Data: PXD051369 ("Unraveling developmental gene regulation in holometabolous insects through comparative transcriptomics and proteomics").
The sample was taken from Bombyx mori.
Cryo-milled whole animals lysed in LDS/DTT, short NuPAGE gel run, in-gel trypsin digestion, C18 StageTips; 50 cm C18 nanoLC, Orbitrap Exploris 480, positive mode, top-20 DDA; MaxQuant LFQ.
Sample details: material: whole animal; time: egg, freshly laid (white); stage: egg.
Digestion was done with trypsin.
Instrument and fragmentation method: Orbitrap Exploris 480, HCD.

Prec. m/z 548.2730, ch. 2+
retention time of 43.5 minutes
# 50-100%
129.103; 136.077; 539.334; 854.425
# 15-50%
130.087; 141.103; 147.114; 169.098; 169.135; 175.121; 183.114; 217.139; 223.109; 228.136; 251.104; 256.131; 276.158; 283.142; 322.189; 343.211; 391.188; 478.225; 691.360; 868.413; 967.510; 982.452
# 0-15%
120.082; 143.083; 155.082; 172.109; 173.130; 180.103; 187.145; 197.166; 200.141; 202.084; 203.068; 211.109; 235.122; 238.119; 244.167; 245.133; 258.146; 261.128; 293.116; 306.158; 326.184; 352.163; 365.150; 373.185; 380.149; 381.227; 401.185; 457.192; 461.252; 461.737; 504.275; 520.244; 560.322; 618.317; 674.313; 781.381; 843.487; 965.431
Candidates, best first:
1. INSYNIDEK | 99%
Modifications: none
Elemental formula: C47H74N12O18
Theoretical neutral mass: 1094.5244 Da
Mass error: +6.4 ppm
Backbone bonds with an ion: 8 of 8
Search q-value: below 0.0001
Organism: Bombyx mori
Assigned peaks: {"y1-H2O+": 129.103, "Imm-Y": 136.077, "y1+": 147.114, "y7+": 868.413, "y3+": 391.188, "b4+": 478.225, "b2+": 228.136, "y1-NH3+": 130.087, "y8+": 982.452, "y2+": 276.158, "y2-H2O+": 258.146, "y5+": 618.317, "a2+": 200.141, "b2-NH3+": 211.109, "y8-NH3+": 965.431, "y6+": 781.381, "internal-NSY": 365.150, "y4+": 504.275}
Probable second peptide in the scan: KLYMVGQTR, 2+, precursor 548.31. Ions: y1+ 175.121, y4+ 461.252, y5+ 560.322, y6+ 691.360, y7+ 854.425, y8+ 967.510